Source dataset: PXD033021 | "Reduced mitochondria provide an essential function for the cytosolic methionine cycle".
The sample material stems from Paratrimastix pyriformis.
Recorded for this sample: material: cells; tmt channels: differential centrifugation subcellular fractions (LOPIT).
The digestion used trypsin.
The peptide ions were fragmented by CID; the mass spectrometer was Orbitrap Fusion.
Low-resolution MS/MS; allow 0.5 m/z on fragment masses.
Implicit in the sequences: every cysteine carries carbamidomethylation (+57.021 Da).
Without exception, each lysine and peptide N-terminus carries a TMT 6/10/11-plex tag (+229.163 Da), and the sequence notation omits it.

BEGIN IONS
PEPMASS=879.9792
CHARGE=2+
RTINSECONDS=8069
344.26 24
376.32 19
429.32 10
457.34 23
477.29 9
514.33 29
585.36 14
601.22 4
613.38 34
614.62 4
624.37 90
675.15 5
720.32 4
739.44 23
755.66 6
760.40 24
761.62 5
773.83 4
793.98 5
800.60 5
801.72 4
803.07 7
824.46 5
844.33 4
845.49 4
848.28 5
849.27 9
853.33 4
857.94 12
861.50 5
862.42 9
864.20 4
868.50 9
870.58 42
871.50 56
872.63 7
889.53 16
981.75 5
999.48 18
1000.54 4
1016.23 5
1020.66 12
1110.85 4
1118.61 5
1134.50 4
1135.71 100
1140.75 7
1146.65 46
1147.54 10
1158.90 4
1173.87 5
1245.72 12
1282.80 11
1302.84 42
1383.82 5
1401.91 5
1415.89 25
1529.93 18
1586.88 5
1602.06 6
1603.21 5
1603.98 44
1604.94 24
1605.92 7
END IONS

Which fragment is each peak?
1135.71 [b8]; 624.37 [y3]; 1146.65 [y7]; 1302.84 [y9]; 870.58 [y5]; 613.38 [b4]; 514.33 [b3]; 1415.89 [y10]; 760.40 [b5]; 344.26 [b1]; 739.44 [y4]; 457.34 [b2]; 376.32 [y1]; 999.48 [y6]; 889.53 [b6]; 585.36 [a4]; 1020.66 [b7]; 1245.72 [y8]; 1282.80 [b9]; 429.32 [a2]; 1147.54 [y7 isotope]; 477.29 [y2]; 1383.82 [b10]; 1118.61 [b8-NH3]; 861.50 [a6]; 1000.54 [y6 isotope]; 853.33 [y5-NH3]

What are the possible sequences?
- NLGVFEMDFTK, probability 99%

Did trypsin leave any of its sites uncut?
No missed sites.

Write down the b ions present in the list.
b1, b2, b3, b4, b5, b6, b7, b8, b9 and b10.

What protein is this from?
Highly reducing polyketide synthase sdnO (PAPYR_8743, A0ABQ8UFG9), residues 2798 to 2808.

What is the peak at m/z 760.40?
The peak at m/z 760.40 comes from b5, that is, the first 5 residues (NLGVF), charge 1+.